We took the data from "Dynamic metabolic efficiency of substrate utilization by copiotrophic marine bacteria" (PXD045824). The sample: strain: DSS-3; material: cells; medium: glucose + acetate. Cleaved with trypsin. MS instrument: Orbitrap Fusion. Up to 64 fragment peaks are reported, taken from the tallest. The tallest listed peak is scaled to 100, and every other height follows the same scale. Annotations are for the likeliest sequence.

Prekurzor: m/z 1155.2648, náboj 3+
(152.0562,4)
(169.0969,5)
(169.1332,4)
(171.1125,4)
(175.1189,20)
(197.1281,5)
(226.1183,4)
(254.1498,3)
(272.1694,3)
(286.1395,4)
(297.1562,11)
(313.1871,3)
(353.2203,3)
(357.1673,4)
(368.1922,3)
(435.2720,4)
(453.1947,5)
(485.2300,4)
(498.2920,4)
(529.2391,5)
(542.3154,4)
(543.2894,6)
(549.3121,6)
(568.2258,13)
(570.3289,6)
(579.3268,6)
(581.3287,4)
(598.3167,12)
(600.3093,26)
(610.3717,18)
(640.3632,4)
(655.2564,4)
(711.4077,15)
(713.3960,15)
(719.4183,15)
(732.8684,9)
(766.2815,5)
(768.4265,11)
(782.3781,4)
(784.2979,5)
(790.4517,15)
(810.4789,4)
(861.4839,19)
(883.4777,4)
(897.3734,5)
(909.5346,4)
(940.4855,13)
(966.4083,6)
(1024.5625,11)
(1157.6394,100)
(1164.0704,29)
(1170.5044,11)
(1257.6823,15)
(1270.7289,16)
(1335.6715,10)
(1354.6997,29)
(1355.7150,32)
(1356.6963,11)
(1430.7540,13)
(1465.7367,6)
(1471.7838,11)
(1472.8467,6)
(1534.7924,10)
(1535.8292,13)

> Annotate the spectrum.
175.12 = y1 +R; 435.27 = y3 +FI; 549.31 = y4 +N; 719.42 = y6 +GL; 790.45 = y7 +A; 861.48 = y8 +A; 1157.64 = y11 +PAQ; 579.33 = y11++; 1270.73 = y12 +L; 1430.75 = y13 +C(+57.02); 1164.07 = y21++; 313.19 = b4; 485.23 = b6 +DG; 598.32 = b7 +L; 711.41 = b8 +I; 810.48 = b9 +V; 909.53 = b10 +V; 1024.56 = b11 +D; 169.10 = internal PA; 171.11 = internal GI; 286.14 = internal GID; 297.16 = internal PAQ; 368.19 = internal PAQA; 453.19 = internal PPEE; 568.23 = internal PPEED; 655.26 = internal PPEEDS

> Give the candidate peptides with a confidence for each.
* AAGIDGLIVVDLPPEEDSELC(+57.02)LPAQAAGLNFIR, secure